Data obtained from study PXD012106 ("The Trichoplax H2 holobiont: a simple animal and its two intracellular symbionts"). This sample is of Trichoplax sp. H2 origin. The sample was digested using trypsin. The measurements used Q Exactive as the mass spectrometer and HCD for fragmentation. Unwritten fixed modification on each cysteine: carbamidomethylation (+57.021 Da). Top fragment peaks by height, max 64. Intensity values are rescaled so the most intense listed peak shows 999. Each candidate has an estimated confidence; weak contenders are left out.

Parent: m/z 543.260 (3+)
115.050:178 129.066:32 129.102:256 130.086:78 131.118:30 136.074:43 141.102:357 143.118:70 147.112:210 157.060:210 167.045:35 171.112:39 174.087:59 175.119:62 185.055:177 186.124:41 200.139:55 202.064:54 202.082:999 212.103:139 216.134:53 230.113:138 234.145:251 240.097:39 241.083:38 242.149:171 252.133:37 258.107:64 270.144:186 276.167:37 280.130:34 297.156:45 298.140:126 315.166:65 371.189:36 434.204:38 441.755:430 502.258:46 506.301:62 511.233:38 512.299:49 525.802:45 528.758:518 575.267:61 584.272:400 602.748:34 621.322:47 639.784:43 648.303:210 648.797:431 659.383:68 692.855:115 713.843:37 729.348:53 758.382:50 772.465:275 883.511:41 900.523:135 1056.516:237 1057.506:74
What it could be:
1. SNIQEPNSHNSSVSK, probability 0.99
Mods: none; Molecular formula: C65H106N22O27; Calculated mass: 1626.7598 Da; Intensity explained: 61%; Order not shown by the fragments: S1-N2, Q4-E5, P6-S8, N10-V13
Fragment annotation: 147.112 -> y1, 234.145 -> y2, 621.322 -> y6, 758.382 -> y7, 1056.516 -> y10, 528.758 -> y10++, 713.843 -> y13++, 202.082 -> b2, 315.166 -> b3, 129.102 -> y1-H2O, 130.086 -> y1-NH3, 216.134 -> y2-H2O, 584.272 -> y11-H2O++, 648.303 -> y12-H2O++, 648.797 -> y12-NH3++, 185.055 -> b2-NH3, 297.156 -> b3-H2O, 298.140 -> b3-NH3, 174.087 -> a2, 212.103 -> internal-PN, 230.113 -> internal-QE-CO, 240.097 -> internal-QE-H2O, 242.149 -> internal-IQ, 258.107 -> internal-QE, 371.189 -> internal-IQE